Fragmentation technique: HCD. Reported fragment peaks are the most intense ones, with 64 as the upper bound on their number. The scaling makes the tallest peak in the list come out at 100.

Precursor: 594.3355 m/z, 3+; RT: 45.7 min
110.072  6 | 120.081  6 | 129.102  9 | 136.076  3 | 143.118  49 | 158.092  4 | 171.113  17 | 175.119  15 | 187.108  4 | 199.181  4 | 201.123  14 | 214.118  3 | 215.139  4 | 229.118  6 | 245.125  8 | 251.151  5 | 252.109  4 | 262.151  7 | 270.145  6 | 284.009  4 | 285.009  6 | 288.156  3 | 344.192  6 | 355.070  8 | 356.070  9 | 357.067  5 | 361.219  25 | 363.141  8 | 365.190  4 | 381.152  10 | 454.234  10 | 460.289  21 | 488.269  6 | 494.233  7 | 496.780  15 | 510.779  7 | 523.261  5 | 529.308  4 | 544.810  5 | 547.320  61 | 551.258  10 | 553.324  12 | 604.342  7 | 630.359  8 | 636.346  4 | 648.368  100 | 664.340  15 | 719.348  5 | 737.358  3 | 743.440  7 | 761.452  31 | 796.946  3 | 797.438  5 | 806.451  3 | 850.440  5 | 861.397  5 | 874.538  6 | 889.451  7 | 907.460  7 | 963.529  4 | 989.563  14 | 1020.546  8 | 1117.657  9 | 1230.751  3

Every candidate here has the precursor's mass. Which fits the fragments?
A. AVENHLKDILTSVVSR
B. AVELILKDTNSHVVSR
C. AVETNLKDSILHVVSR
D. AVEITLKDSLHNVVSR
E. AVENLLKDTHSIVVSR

A

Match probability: 0.99
Marked peaks:
110.072: immonium H
143.118: a2+
158.092: y1-NH3+
171.113: b2+
175.119: y1+
187.108: int(SV)
201.123: int(VE-CO)
215.139: int(LT)
229.118: int(VE)
245.125: y2-NH3+
251.151: int(HL)
252.109: int(NH)
262.151: y2+
270.145: int(TSV-H2O)
288.156: int(TSV)
344.192: y3-NH3+
361.219: y3+
363.141: int(ENH-H2O)
365.190: int(NHL)
381.152: int(ENH)
454.234: b8++
460.289: y4+
494.233: int(ENHL)
510.779: b9++
523.261: a5+
529.308: y5-H2O+
547.320: y5+
551.258: b5+
630.359: y6-H2O+
636.346: a6+
648.368: y6+
664.340: b6+
743.440: y7-H2O+
761.452: y7+
796.946: y14-H2O++
797.438: y14-NH3++
874.538: y8+
889.451: b8-H2O+
907.460: b8+
989.563: y9+
1020.546: b9+
1117.657: y10+
1230.751: y11+